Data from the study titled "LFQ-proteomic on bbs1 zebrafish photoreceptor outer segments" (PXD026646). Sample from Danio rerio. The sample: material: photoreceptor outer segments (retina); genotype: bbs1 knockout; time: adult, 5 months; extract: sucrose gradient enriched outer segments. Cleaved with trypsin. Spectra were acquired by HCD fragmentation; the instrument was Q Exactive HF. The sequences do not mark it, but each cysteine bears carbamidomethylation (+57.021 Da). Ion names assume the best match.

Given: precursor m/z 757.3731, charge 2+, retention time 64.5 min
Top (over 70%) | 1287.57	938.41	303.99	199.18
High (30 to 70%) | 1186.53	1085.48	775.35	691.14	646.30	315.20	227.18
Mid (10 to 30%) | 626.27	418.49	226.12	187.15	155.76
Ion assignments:
- 315.20: y3+ +PAK
- 646.30: y6+ +SED
- 775.35: y7+ +E
- 938.41: y8+ +Y
- 1085.48: y9+ +F
- 1186.53: y10+ +T
- 1287.57: y11+ +T
- 227.18: b2+ +LL
- 199.18: a2+
Possible peptides:
  LLTTFYESEDPAK [secure]
Modified residues: none
Elemental formula: C69H104N14O24
Monoisotopic mass: 1512.7348 Da
Error: -2.1 ppm
Explained intensity: 69%
From protein: 1-acyl-sn-glycerol-3-phosphate acyltransferase epsilon (agpat5, F1QDN6)
Location: 292-304
Species: Danio rerio
Residues the ladder does not order: S8-D10, P11-K13